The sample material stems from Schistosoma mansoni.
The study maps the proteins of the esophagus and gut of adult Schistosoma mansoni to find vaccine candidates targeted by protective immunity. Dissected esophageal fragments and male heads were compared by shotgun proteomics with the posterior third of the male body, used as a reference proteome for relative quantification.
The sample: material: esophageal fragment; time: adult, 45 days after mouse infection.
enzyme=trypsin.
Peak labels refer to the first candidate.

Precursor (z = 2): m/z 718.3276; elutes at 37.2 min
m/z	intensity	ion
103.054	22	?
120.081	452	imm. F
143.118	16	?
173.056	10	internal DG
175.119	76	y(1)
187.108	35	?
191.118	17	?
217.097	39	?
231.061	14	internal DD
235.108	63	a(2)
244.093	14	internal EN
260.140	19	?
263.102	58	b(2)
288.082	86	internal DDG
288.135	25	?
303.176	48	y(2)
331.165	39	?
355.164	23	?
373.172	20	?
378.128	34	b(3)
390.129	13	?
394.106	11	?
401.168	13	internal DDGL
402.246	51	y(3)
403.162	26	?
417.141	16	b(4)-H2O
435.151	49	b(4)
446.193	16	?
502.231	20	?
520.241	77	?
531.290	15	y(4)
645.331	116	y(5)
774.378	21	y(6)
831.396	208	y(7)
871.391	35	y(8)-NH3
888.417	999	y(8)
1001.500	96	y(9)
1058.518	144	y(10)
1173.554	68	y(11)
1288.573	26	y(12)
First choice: FDDGLGGENEVQR
Confidence in the match: 99%
Mods: none
Molecular formula: C59H90N18O24
Monoisotopic mass: 1434.6375 Da
Error: +2.2 ppm
Explained intensity: 87%
Bonds covered: 12 of 12
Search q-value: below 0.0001
Measured neutral mass: 1434.641 Da